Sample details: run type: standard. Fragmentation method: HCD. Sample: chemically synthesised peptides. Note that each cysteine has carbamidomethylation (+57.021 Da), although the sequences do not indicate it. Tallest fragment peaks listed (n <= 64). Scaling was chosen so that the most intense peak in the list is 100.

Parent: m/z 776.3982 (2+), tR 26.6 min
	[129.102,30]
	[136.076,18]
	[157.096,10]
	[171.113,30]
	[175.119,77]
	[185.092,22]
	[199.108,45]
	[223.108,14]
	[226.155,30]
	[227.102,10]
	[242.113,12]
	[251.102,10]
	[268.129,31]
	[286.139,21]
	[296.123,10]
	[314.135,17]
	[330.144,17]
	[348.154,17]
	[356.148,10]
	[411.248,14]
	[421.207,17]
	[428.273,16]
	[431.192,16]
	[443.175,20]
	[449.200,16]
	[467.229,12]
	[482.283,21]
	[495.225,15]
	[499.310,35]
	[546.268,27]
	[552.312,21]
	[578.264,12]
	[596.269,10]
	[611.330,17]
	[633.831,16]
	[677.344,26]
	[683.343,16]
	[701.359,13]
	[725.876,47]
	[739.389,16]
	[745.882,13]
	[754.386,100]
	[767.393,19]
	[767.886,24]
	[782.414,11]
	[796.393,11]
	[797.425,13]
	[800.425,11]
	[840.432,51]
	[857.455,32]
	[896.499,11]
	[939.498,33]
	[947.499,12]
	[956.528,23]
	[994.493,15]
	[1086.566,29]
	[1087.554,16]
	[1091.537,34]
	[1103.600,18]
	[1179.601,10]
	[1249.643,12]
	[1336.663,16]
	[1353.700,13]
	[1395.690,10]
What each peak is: 175.119 y1 | 428.273 y3 | 499.310 y4 | 857.455 y7 | 956.528 y8 | 1103.600 y9 | 552.312 y9(2+) | 633.831 y10(2+) | 1353.700 y11 | 677.344 y11(2+) | 725.876 y12(2+) | 199.108 b2 | 286.139 b3 | 449.200 b4 | 596.269 b5 | 796.393 b7 | 411.248 y3-NH3 | 482.283 y4-NH3 | 611.330 y5-NH3 | 739.389 y6-NH3 | 840.432 y7-NH3 | 939.498 y8-NH3 | 1086.566 y9-NH3 | 1249.643 y10-NH3 | 1336.663 y11-NH3 | 268.129 b3-H2O | 431.192 b4-H2O | 578.264 b5-H2O | 171.113 a2 | 421.207 a4 | 767.393 precursor-H2O(2+) | 767.886 precursor-NH3(2+) | 157.096 internal PS-CO | 185.092 internal PS | 223.108 internal SY-CO | 251.102 internal SY | 330.144 internal PSY-H2O | 348.154 internal PSY | 495.225 internal PSYF | 136.076 imm. Y
Plausible peptides:
1. TPSYFVTQEAPRR	near certain, 99%
Modified residues: none
Elemental formula: C69H106N20O21
Theoretical neutral mass: 1550.7841 Da
Mass error: -1.5 ppm
Share of listed intensity explained: 66%
Bonds covered: 10 of 12
Measured neutral mass: 1550.782 Da